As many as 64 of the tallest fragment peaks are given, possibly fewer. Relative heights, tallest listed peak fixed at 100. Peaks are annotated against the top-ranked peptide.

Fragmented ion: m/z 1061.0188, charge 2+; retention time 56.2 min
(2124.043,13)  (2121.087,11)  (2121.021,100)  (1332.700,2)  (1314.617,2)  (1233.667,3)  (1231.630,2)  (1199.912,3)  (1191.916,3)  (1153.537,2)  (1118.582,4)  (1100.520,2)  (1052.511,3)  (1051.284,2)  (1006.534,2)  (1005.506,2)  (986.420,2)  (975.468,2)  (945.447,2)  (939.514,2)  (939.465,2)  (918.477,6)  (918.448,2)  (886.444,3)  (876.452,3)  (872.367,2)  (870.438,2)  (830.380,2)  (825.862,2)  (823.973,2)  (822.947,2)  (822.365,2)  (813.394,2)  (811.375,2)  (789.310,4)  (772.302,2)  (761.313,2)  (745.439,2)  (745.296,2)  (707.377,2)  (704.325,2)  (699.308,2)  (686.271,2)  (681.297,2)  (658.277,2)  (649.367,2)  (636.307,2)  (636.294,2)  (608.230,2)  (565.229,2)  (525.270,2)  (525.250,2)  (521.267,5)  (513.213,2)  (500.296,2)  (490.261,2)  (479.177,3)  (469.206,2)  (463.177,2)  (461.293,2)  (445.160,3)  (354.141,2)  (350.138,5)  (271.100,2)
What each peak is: {"350.138": "b3", "461.293": "y3", "479.177": "b4", "608.230": "b5-H2O", "761.313": "a6", "789.310": "b6", "886.444": "y15^2", "918.477": "y8", "1005.506": "y9", "1052.511": "prec-NH3^2", "1118.582": "y10", "1332.700": "y12", "2121.021": "prec"}
Peptide candidates: {"YGEEFYTILSGAAEEWKK": "90%"}
Modified residues: none; Molecular formula: C99H141N21O31; Monoisotopic mass: 2120.0102 Da; Error: +6.0 ppm; Share of listed intensity explained: 53%; Cleavages seen: 7 of 17; Protein: DUF3109 family protein (D1631_06495, A0A3M7TDM1)

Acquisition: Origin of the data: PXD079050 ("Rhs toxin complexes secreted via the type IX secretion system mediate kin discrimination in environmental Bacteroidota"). Biological source: Chryseobacterium nematophagum. Recorded for this sample: material: culture supernatant (secreted proteins); time: overnight culture; extract: TCA precipitation. Peptides were generated by digestion with trypsin. Acquisition was done on timsTOF HT.